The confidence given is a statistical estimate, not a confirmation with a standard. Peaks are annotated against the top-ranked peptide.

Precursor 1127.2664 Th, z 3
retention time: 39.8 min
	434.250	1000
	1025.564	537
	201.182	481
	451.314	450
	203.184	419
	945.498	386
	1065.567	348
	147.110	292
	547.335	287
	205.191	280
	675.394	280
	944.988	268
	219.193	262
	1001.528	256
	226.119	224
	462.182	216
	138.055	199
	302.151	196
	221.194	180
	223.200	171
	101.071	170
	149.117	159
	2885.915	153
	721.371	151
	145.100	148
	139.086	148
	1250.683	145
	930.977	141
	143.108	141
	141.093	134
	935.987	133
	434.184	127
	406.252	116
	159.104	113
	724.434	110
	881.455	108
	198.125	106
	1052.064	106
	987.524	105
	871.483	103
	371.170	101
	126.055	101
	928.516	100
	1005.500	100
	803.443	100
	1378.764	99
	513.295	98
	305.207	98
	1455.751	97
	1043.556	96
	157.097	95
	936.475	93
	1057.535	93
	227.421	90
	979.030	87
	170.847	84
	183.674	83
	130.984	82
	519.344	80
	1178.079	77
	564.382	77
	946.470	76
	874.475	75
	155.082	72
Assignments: 451.314 y1 +K[+304.2054], 724.434 y3 +C[+57.0215]I, 928.516 y5 +GF, 1025.564 y6 +P, 513.295 y6++, 1250.683 y8 +PQ, 1378.764 y9 +Q, 434.250 b1 +[+304.2054]-E, 547.335 b2 +L, 675.394 b3 +Q, 803.443 b4 +Q, 944.988 b14++, 1001.528 b15++ +I, 1065.567 b16++ +Q, 935.987 b14-H2O++, 936.475 b14-NH3++, 519.344 a2, 302.151 internal-PGF, 462.182 internal-PGFC[+57.0215], 101.071 immonium Q, 945.498 b14++ iso1
Sequence: [+304.2054]-ELQQAQTSRPESTQIQPQPGFC[+57.0215]IK[+304.2054] (confidence 90%)
Mods: an iTRAQ 8-plex tag on the N-terminus, carbamidomethylation on C22 and an iTRAQ 8-plex tag on K24
Mass error: -1.2 ppm
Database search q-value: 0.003
Neutral mass: 3378.777 Da
Stretches of unproven order: A5-Q14, P17-Q18, G20-F21, C22-I23

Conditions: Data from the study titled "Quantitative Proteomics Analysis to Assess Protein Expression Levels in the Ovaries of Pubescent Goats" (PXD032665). Sample: Capra hircus. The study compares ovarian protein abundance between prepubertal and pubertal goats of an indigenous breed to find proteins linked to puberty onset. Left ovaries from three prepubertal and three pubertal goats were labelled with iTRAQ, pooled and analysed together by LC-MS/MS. Sample conditions: strain: Anhui white goat; material: ovary; itraq mix: prepubertal and pubertal ovaries. Proteins were proteolysed with trypsin. Instrument: Q Exactive HF.